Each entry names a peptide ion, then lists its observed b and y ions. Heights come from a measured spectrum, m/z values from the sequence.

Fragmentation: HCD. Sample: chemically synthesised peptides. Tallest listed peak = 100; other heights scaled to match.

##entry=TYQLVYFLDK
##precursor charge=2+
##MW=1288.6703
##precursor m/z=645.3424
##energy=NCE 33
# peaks
147.11, 36.5 = y1 / 262.14, 67.4 = y2 / 265.12, 45.9 = b2 / 375.22, 57.7 = y3 / 393.18, 45.4 = b3 /
506.26, 9.7 = b4 / 522.29, 79.8 = y4 / 685.36, 100.0 = y5 / 784.42, 84.6 = y6 / 897.51, 75.2 = y7 /
1025.57, 55.7 = y8 / 1028.55, 6.0 = b8

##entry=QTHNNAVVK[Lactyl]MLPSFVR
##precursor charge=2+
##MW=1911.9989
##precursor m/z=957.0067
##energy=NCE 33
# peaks
175.12, 49.8 = y1 / 230.11, 13.2 = b2 / 367.17, 14.0 = b3 / 605.34, 77.0 = y5 / 718.42, 38.7 = y6 /
842.45, 40.1 = y14++ / 849.47, 45.0 = y7 / 864.43, 16.8 = b8 / 1049.58, 81.3 = y8 / 1148.65, 100.0 = y9 /
1247.72, 70.7 = y10 / 1318.76, 45.9 = y11 / 1432.80, 55.3 = y12 / 1546.84, 62.3 = y13

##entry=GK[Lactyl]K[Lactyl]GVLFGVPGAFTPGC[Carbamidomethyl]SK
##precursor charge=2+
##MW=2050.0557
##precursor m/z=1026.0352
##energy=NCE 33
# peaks
147.11, 23.4 = y1 / 234.14, 16.7 = y2 / 258.14, 100.0 = b2 / 451.20, 23.4 = y4 / 458.26, 99.7 = b3 /
515.28, 39.8 = b4 / 614.35, 43.7 = b5 / 727.43, 12.3 = b6 / 924.42, 28.6 = y9 / 931.52, 15.9 = b8 /
1177.57, 24.6 = y12

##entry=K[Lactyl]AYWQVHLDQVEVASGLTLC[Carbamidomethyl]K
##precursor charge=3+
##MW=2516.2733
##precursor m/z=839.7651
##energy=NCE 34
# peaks
147.11, 53.3 = y1 / 272.16, 96.1 = b2 / 435.22, 100.0 = b3 / 671.33, 32.7 = b10++

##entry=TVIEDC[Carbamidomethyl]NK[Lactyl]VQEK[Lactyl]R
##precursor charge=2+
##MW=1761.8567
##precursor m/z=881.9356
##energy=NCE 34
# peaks
175.12, 54.8 = y1 / 201.12, 100.0 = b2 / 314.21, 15.6 = b3 / 375.24, 28.3 = y2 / 504.28, 23.6 = y3 /
632.34, 62.5 = y4 / 731.40, 45.6 = y5 / 1045.56, 30.3 = y7

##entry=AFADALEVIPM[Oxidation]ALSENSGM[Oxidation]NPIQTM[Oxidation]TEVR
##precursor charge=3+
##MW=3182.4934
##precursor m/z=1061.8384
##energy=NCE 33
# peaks
175.12, 100.0 = y1 / 219.11, 25.8 = b2 / 274.19, 49.3 = y2 / 403.23, 35.7 = y3 / 405.18, 23.5 = b4 /
476.21, 22.4 = b5 / 504.28, 30.4 = y4 / 589.30, 19.9 = b6 / 718.34, 38.9 = b7 / 817.41, 50.3 = b8 /
930.49, 13.0 = b9 / 1204.60, 13.4 = y10 / 1245.62, 11.9 = b12 / 1408.66, 23.0 = y12

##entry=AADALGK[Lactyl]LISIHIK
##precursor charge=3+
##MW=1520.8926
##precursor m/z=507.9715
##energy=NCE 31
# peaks
143.08, 100.0 = b2 / 147.11, 37.3 = y1 / 258.11, 60.5 = b3 / 260.20, 14.6 = y2 / 299.19, 9.7 = y5++ /
329.15, 10.2 = b4 / 397.26, 40.4 = y3 / 442.23, 9.9 = b5 / 499.25, 15.3 = b6 / 510.34, 17.5 = y4 /
512.33, 6.1 = y8++ / 540.84, 19.0 = y9++ / 597.37, 83.3 = y5 / 632.90, 9.0 = y11++ / 690.42, 17.1 = y12++ /
699.37, 7.9 = b7 / 710.46, 83.9 = y6 / 812.45, 1.6 = b8 / 823.54, 78.1 = y7 / 1023.66, 10.7 = y8 /
1080.68, 36.3 = y9 / 1193.76, 5.8 = y10

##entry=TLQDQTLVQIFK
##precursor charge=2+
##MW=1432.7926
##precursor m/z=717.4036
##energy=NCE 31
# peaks
147.11, 68.2 = y1 / 215.14, 100.0 = b2 / 294.18, 30.4 = y2 / 343.20, 28.6 = b3 / 374.24, 1.3 = y6++ /
407.27, 35.9 = y3 / 458.22, 11.3 = b4 / 535.32, 37.5 = y4 / 586.28, 4.9 = b5 / 610.34, 13.9 = y10++ /
634.39, 53.3 = y5 / 687.33, 9.8 = b6 / 747.48, 29.7 = y6 / 848.52, 21.2 = y7 / 899.48, 18.4 = b8 /
976.58, 14.8 = y8 / 1027.54, 3.0 = b9 / 1091.61, 62.4 = y9 / 1219.67, 10.9 = y10 / 1332.75, 2.4 = y11

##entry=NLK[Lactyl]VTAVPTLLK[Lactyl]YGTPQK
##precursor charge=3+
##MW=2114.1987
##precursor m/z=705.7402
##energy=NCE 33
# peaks
147.11, 20.5 = y1 / 228.13, 8.6 = b2 / 275.17, 7.7 = y2 / 372.22, 100.0 = y3 / 428.25, 58.4 = b3 /
447.24, 3.8 = y7++ / 473.27, 28.6 = y4 / 503.78, 3.2 = y8++ / 527.32, 18.1 = b4 / 530.29, 31.6 = y5 /
628.37, 7.6 = b5 / 659.37, 7.7 = y11++ / 693.36, 72.4 = y6 / 699.40, 29.8 = b6 / 798.47, 46.8 = b7 /
893.47, 47.2 = y7 / 996.57, 3.1 = b9 / 1006.56, 33.7 = y8 / 1119.64, 13.4 = y9 / 1220.69, 8.0 = y10 /
1317.74, 26.1 = y11

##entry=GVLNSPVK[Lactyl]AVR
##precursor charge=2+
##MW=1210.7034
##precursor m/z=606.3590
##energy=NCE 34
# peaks
157.10, 20.8 = b2 / 175.12, 38.3 = y1 / 270.18, 9.5 = b3 / 274.19, 4.4 = y2 / 345.22, 12.1 = y3 /
371.23, 24.7 = y6++ / 384.22, 2.2 = b4 / 414.75, 7.8 = y7++ / 471.26, 4.0 = b5 / 519.30, 2.1 = b10++ /
545.34, 25.9 = y4 / 644.41, 9.4 = y5 / 741.46, 100.0 = y6 / 828.49, 66.0 = y7 / 942.54, 73.1 = y8 /
1037.60, 2.0 = b10 / 1055.62, 18.3 = y9